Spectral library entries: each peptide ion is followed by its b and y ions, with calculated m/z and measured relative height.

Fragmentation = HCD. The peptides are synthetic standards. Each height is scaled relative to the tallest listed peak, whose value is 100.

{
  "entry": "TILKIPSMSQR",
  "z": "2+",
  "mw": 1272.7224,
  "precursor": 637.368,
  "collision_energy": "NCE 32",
  "peak_list": {"175.1190": [6.00, "y1"],"215.1390": [26.00, "b2"],"328.2231": [10.00, "b3"],"353.1711": [3.00, "y6^2+"],"390.2096": [1.00, "y3"],"409.7131": [1.00, "y7^2+"],"456.3181": [5.00, "b4"],"473.7606": [4.00, "y8^2+"],"530.3026": [5.00, "y9^2+"],"569.4021": [18.01, "b5"],"608.2820": [3.00, "y5"],"705.3348": [100.00, "y6"],"818.4189": [29.00, "y7"],"946.5139": [16.00, "y8"],"1059.5979": [12.00, "y9"]}
}

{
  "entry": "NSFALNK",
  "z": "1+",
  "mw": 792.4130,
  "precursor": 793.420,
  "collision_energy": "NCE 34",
  "peak_list": {"147.1128": [13.00, "y1"],"202.0822": [32.01, "b2"],"261.1557": [62.99, "y2"],"349.1506": [100.00, "b3"],"374.2398": [43.99, "y3"],"420.1878": [100.00, "b4"],"445.2769": [37.01, "y4"],"533.2719": [14.00, "b5"],"592.3453": [21.00, "y5"],"679.3774": [6.00, "y6"]}
}

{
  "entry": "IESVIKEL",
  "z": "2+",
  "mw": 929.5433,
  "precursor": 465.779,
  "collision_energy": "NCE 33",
  "peak_list": {"132.1019": [9.00, "y1"],"243.1339": [100.00, "b2"],"261.1445": [4.00, "y2"],"301.1996": [3.00, "y5^2+"],"330.1660": [12.00, "b3"],"389.2395": [95.02, "y3"],"429.2344": [13.00, "b4"],"502.3235": [31.01, "y4"],"601.3920": [4.00, "y5"],"670.4134": [5.00, "b6"],"688.4240": [30.00, "y6"],"799.4560": [9.00, "b7"],"817.4666": [13.00, "y7"]}
}

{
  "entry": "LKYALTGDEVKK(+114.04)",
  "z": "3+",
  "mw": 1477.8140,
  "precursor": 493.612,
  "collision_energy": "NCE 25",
  "peak_list": {"242.1863": [93.02, "b2"],"244.6632": [5.00, "y3^2+"],"261.1557": [22.00, "y1"],"295.1891": [5.00, "b5^2+"],"345.7129": [24.00, "b6^2+"],"366.6980": [47.00, "y5^2+"],"374.2236": [7.00, "b7^2+"],"389.2507": [46.00, "y2"],"395.2087": [20.00, "y6^2+"],"405.2496": [21.00, "b3"],"431.7371": [25.00, "b8^2+"],"445.7325": [39.99, "y7^2+"],"476.2867": [38.99, "b4"],"488.3191": [52.00, "y3"],"496.2584": [13.00, "b9^2+"],"502.2746": [35.01, "y8^2+"],"537.7931": [10.00, "y9^2+"],"589.3708": [66.02, "b5"],"609.8401": [8.00, "b11^2+"],"617.3617": [46.00, "y4"],"619.3248": [81.01, "y10^2+"],"690.4185": [28.00, "b6"],"732.3887": [87.01, "y5"],"747.4399": [12.00, "b7"],"789.4101": [100.00, "y6"],"862.4669": [18.99, "b8"],"890.4578": [71.00, "y7"],"991.5095": [15.00, "b9"],"1003.5419": [26.00, "y8"],"1074.5790": [6.00, "y9"],"1090.5779": [8.00, "b10"]}
}

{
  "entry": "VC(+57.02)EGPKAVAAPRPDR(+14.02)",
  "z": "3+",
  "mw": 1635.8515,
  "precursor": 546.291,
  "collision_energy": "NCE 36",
  "peak_list": {"189.1346": [50.00, "y1"],"260.1064": [17.00, "b2"],"327.6877": [3.00, "y5^2+"],"398.7249": [7.00, "y7^2+"],"401.2143": [4.00, "y3"],"448.2591": [8.00, "y8^2+"],"483.7776": [34.01, "y9^2+"],"547.8251": [16.00, "y10^2+"],"596.3515": [45.00, "y11^2+"],"624.8622": [100.00, "y12^2+"],"689.3835": [54.98, "y13^2+"],"725.4053": [2.00, "y6"],"769.3988": [20.00, "y14^2+"],"796.4424": [2.00, "y7"]}
}